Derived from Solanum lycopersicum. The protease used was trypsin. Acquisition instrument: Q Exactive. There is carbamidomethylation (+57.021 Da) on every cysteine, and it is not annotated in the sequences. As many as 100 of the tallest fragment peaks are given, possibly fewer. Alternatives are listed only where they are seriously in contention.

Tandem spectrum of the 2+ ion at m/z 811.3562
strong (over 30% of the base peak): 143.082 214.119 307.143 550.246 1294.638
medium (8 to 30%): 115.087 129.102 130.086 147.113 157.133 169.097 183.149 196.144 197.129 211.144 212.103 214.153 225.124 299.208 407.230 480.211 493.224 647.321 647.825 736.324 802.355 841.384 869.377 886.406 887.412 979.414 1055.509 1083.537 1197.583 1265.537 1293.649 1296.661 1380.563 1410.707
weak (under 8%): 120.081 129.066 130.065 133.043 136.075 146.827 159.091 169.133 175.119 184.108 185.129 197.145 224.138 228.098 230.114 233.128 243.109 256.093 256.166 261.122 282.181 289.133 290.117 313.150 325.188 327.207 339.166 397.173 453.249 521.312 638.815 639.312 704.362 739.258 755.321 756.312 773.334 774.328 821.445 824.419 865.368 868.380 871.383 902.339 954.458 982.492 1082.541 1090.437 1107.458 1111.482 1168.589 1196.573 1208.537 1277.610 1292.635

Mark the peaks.
129.102 -> y1-H2O, 130.086 -> y1-NH3, 133.043 -> Imm-C(cam), 147.113 -> y1, 159.091 -> Imm-W, 214.153 -> a2, 224.138 -> b2-H2O, 225.124 -> b2-NH3, 289.133 -> y2-H2O, 290.117 -> y2-NH3, 307.143 -> y2, 339.166 -> b3-H2O, 397.173 -> b4-NH3, 493.224 -> y3, 550.246 -> y4, 736.324 -> y5, 802.355 -> precursor-H2O++, 865.368 -> y6, 868.380 -> b8-H2O, 869.377 -> b8-NH3, 979.414 -> y7, 1090.437 -> y8-NH3, 1107.458 -> y8, 1111.482 -> b10-H2O, 1265.537 -> y10, 1380.563 -> y11

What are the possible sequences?
QLDGTQNEWGWCK
Match confidence: secure